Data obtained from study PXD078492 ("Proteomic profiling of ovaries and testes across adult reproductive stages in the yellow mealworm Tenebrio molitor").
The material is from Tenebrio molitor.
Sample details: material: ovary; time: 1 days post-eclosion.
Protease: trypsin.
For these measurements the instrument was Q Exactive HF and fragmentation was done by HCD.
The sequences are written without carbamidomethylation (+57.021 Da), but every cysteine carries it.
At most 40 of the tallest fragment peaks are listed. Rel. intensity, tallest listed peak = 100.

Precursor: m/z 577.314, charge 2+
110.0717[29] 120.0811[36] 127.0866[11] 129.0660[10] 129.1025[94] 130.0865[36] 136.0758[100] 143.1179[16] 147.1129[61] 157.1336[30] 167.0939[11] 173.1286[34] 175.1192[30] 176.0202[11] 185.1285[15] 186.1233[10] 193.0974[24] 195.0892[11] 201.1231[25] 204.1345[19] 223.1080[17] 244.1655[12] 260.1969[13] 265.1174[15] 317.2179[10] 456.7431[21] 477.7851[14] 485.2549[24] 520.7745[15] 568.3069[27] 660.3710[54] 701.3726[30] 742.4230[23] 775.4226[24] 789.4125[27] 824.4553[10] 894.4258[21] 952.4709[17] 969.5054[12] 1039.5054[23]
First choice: LAGHDIESAIK
Estimated confidence: 0.99
Alternative assignments: nothing close
Mods: none
Molecular formula: C50H84N14O17
Theoretical neutral mass: 1152.6139 Da
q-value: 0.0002
Protein match: DNA-directed RNA polymerase subunit (GEV33_012226, A0A8J6L3N3)
Species: Tenebrio molitor
Residues the ladder does not order: D5-A9
Fragment assignments:
110.0717[29](immonium H) 120.0811[36](unassigned) 127.0866[11](unassigned) 129.0660[10](unassigned) 129.1025[94](y1-H2O) 130.0865[36](y1-NH3) 136.0758[100](unassigned) 143.1179[16](unassigned) 147.1129[61](y1) 157.1336[30](a2) 167.0939[11](unassigned) 173.1286[34](unassigned) 175.1192[30](unassigned) 176.0202[11](unassigned) 185.1285[15](b2) 186.1233[10](unassigned) 193.0974[24](unassigned) 195.0892[11](unassigned) 201.1231[25](unassigned) 204.1345[19](unassigned) 223.1080[17](unassigned) 244.1655[12](unassigned) 260.1969[13](y2) 265.1174[15](unassigned) 317.2179[10](unassigned) 456.7431[21](y8^2+) 477.7851[14](unassigned) 485.2549[24](y9^2+) 520.7745[15](y10^2+) 568.3069[27](parent-H2O^2+) 660.3710[54](unassigned) 701.3726[30](unassigned) 742.4230[23](unassigned) 775.4226[24](y7) 789.4125[27](unassigned) 824.4553[10](unassigned) 894.4258[21](b9) 952.4709[17](y9-NH3) 969.5054[12](y9) 1039.5054[23](unassigned)
Further peaks fit a co-eluting peptide: ISYEGGTQIGK, 2+, precursor 576.80. Ions: 201.12 [b2], 204.13 [y2], 317.22 [y3], 660.37 [y7], 789.41 [y8], 1039.51 [y10]